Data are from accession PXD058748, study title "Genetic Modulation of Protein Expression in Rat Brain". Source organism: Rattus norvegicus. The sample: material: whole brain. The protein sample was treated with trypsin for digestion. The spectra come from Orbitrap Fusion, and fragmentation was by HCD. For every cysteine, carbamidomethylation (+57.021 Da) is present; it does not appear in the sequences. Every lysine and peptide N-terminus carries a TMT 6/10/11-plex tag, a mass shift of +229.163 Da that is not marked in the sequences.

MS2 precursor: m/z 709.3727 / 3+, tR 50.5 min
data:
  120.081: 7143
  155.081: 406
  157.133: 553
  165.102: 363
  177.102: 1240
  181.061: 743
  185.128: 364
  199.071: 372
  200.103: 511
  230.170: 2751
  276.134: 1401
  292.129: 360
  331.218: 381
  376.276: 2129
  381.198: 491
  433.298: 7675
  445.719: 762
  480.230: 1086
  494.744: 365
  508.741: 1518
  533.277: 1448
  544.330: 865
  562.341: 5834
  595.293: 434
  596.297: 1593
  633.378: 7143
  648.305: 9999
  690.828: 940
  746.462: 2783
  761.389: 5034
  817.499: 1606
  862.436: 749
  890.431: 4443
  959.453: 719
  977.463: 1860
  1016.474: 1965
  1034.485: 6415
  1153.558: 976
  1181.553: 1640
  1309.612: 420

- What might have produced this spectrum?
  TSDDIESGFQALAEGK
Est. probability: 99%
Other possibilities: -

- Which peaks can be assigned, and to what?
  648.305,b4
433.298,y2
120.081,immonium F
633.378,y4
1034.485,b8
562.341,y3
761.389,b5
890.431,b6
746.462,y5
230.170,intact tag
376.276,y1
1016.474,b8-H2O
977.463,b7
1181.553,b9
817.499,y6
533.277,b3
276.134,int. FQ
1153.558,a9
544.330,y3-H2O
862.436,a6
959.453,b7-H2O
157.133,int. AL-CO
200.103,int. QA
1309.612,b10
331.218,b1
185.128,int. AL
292.129,int. SGF

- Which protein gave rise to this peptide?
  Spectrin alpha chain, erythrocytic 1 (Spta1, D4A678), residues 2349 to 2364.